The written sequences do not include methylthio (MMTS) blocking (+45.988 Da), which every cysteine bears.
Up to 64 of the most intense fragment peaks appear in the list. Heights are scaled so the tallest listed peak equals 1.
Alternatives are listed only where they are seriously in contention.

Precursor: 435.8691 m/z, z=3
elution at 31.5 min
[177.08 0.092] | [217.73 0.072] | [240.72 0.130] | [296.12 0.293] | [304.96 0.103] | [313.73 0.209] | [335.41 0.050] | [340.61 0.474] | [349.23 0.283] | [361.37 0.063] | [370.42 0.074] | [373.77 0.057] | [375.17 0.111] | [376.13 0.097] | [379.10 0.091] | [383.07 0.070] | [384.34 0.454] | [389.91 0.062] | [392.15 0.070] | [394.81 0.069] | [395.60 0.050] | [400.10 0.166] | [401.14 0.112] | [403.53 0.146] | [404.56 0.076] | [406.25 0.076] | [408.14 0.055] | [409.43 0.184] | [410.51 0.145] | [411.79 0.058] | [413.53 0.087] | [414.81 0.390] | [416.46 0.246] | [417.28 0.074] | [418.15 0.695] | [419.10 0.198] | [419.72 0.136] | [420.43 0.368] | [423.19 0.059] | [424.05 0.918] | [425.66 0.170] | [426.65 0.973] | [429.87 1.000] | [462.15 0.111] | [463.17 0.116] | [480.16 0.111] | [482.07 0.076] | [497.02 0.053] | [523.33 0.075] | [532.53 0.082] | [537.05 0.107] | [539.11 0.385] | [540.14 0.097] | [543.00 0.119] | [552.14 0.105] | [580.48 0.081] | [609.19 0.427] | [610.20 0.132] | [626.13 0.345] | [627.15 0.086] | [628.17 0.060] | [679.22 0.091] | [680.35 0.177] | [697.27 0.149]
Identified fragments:
296.12  y2 +CK
482.07  y4 +SV
539.11  y5 +G
626.13  y6 +S
313.73  y6(2+)
697.27  y7 +A
349.23  y7(2+)
413.53  y8(2+) +E
379.10  b3 +HQL
480.16  b4 +T
240.72  b4(2+)
609.19  b5 +E
680.35  b6 +A
340.61  b6(2+)
384.34  b7(2+) +S
580.48  b11(2+)
462.15  b4-H2O
463.17  b4-NH3
429.87  p-H2O(3+)
540.14  y5 isotope
610.20  b5 isotope
627.15  y6 isotope
Proposed peptide: HQLTEASGSVCK
How sure: very high, 99%
Backbone bonds with an ion: 8 of 11 | Protein match: Vitellogenin-2 (vit-2, P05690) | Species: Caenorhabditis elegans | Observed mass: 1304.585 Da

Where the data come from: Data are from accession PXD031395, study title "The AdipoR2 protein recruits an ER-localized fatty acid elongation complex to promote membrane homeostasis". The study's record names Caenorhabditis elegans and Homo sapiens. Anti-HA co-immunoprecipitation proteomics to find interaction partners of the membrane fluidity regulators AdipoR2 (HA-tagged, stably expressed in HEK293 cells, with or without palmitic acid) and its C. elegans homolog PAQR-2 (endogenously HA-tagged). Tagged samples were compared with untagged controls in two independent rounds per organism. Sample details: material: whole worms; genotype: HA::PAQR-2 (endogenous tag); extract: anti-HA immunoprecipitate; method: Orbitrap Fusion, CID ion trap. The sample was digested using trypsin. MS2 fragmentation method: CID. Fragment masses are of low resolution, good to about 0.5 m/z.